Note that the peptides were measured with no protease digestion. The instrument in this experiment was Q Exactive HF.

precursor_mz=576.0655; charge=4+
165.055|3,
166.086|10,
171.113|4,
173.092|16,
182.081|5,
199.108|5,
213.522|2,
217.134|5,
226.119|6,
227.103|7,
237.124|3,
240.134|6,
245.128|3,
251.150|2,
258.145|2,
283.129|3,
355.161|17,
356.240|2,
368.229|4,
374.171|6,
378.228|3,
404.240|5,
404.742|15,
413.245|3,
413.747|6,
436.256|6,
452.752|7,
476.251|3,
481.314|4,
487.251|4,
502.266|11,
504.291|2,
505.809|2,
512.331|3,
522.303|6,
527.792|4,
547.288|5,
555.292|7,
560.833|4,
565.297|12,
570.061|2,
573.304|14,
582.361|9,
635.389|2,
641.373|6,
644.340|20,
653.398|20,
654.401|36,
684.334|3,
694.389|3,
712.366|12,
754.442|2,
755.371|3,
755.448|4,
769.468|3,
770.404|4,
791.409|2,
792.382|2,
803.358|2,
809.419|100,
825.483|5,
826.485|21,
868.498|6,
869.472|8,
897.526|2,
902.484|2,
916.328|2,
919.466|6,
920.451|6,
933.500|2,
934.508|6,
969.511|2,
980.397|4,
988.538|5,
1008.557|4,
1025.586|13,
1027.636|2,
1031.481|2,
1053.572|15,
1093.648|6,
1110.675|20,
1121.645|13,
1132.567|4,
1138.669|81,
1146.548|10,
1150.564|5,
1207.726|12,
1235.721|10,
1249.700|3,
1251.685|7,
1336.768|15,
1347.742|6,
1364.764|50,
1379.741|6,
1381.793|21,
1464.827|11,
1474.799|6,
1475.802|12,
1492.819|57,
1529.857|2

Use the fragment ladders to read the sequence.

At charge 4+, a precursor m/z of 576.0655 gives a neutral mass of 2300.233 Da.

The y ladder begins at 19.018 (water plus a proton) and is read from the C-terminus:
y1 166.086: +147.068 = F
y2 237.124: +71.038 = A
y4 436.256: +199.132 = perhaps A + K (order unknown)
y5 565.297: +129.041 = E
y6 712.366: +147.069 = F
y7 809.419: +97.053 = P
The whole peptide (MH+) lies 1491.82 above the last y ion, matching an unassigned stretch

Take a proton (1.007) as the start and read the b series from the N-terminus:
b? 356.240: +355.233 = an unassigned stretch
b? 512.331: +156.091 = perhaps R, or G + V (order unknown)
b? 641.373: +129.042 = E
b? 769.468: +128.095 = K
b? 897.526: +128.058 = Q
b? 1025.586: +128.060 = Q
b? 1138.669: +113.083 = L/I
b? 1235.721: +97.052 = P
b? 1364.764: +129.043 = E
b? 1492.819: +128.055 = Q

From these steps alone: <gap 355.233><gap 156.091>EKQQLPEQPFE<gap 199.132>AF. L stands for leucine or isoleucine, which have the same mass.

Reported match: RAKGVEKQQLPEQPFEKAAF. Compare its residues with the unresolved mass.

355.233 Da is RAK, whose residues add up to 355.233.
156.091 Da is GV, whose residues add up to 156.090.
199.132 Da is KA, whose residues add up to 199.132.
Calculated mass 2300.228 Da; observed 2300.233 Da.

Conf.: almost certain, 99%
Peak labels:
166.086 → y1
199.108 → internal-PE-CO
217.134 → internal-PF-CO
226.119 → internal-QP
227.103 → internal-PE
237.124 → y2
240.134 → internal-EK-H2O
245.128 → internal-PF
258.145 → internal-EK
355.161 → internal-PEQ
356.240 → b3
374.171 → internal-PFE
436.256 → y4
476.251 → internal-FEKA
502.266 → internal-PFEK
504.291 → b9-H2O²⁺
512.331 → b5
547.288 → y5-H2O
560.833 → b10-H2O²⁺
565.297 → y5
573.304 → internal-PFEKA
641.373 → b6
644.340 → internal-PFEKAA
712.366 → y6
769.468 → b7
791.409 → y7-H2O
809.419 → y7
897.526 → b8
919.466 → y8-H2O
920.451 → y8-NH3
933.500 → b16²⁺
988.538 → b17-H2O²⁺
1008.557 → b9-NH3
1025.586 → b9
1110.675 → a10
1121.645 → b10-NH3
1138.669 → b10
1146.548 → y10-NH3
1207.726 → a11
1235.721 → b11
1336.768 → a12
1347.742 → b12-NH3
1364.764 → b12
1464.827 → a13
1475.802 → b13-NH3
1492.819 → b13